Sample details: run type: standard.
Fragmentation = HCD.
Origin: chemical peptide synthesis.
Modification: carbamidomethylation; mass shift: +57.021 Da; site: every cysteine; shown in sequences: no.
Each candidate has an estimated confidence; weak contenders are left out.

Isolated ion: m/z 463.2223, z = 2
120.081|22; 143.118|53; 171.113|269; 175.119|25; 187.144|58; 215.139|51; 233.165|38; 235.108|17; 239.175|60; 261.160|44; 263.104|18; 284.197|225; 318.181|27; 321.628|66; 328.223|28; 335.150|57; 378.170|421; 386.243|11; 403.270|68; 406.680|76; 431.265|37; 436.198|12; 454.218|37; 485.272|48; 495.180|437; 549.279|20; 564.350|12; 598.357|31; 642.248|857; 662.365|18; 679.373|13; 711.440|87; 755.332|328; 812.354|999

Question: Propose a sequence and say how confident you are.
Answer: IGLFCCR (prob. 99%)

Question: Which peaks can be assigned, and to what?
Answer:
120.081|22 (imm F); 143.118|53 (a2); 171.113|269 (b2); 175.119|25 (y1); 187.144|58 (n/a); 215.139|51 (n/a); 233.165|38 (internal LF-CO); 235.108|17 (n/a); 239.175|60 (n/a); 261.160|44 (internal LF); 263.104|18 (n/a); 284.197|225 (b3); 318.181|27 (internal GLF); 321.628|66 (y4++); 328.223|28 (n/a); 335.150|57 (y2); 378.170|421 (y5++); 386.243|11 (n/a); 403.270|68 (a4); 406.680|76 (y6++); 431.265|37 (b4); 436.198|12 (n/a); 454.218|37 (prec-H2O++); 485.272|48 (n/a); 495.180|437 (y3); 549.279|20 (n/a); 564.350|12 (n/a); 598.357|31 (n/a); 642.248|857 (y4); 662.365|18 (n/a); 679.373|13 (n/a); 711.440|87 (n/a); 755.332|328 (y5); 812.354|999 (y6)